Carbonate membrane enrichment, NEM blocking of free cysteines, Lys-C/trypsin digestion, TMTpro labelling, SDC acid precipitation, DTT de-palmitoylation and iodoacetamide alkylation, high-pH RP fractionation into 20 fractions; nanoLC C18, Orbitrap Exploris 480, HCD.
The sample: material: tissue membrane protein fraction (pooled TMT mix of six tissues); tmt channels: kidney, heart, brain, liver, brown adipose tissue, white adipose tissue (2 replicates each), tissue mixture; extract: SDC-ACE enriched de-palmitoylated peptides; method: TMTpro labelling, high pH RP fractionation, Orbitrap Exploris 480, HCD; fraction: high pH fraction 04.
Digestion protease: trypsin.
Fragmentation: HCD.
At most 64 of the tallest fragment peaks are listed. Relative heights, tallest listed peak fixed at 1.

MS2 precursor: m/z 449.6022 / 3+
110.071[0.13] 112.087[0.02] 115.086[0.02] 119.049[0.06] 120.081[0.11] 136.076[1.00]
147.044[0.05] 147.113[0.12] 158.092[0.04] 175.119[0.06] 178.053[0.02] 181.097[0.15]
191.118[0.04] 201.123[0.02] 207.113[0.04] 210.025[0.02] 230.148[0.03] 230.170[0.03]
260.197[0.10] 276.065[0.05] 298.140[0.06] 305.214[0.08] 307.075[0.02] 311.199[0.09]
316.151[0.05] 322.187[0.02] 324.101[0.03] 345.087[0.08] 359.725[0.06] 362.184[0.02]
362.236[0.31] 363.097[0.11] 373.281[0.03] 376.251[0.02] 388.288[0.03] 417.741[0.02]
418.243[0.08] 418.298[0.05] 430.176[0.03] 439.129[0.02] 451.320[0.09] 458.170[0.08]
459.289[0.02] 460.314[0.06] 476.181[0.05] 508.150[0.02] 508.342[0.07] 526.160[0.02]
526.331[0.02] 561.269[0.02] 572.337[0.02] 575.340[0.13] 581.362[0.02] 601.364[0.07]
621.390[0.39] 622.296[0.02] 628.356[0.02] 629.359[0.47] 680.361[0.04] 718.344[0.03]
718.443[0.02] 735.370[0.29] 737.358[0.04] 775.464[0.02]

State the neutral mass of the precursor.
Neutral mass: 1345.785 Da; formula: (m/z − 1.00728) × 3.

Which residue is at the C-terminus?
K = lysine.

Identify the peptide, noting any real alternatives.
[TMTpro]-GPP[Oxidation]GPP[Oxidation]GK[TMTpro]
P(correct): 90%
Competing matches: n/a

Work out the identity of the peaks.
451.320	y1
508.342	y2
621.390	y3
311.199	y3 2+
718.443	y4
359.725	y4 2+
775.464	y5
362.236	b1
459.289	b2
572.337	b3
629.359	b4
601.364	a4
305.214	cleaved tag

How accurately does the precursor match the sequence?
The m/z should be 449.6023 in theory, so the error is -0.2 ppm.

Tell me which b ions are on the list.
b1, b2, b3 and b4.

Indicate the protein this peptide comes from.
EMILIN-1 (Emilin1, Q99K41, Mus musculus), residues 836 to 843; number of other genes with the same peptide: 9.

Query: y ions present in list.
y1, y2, y3, y4 and y5.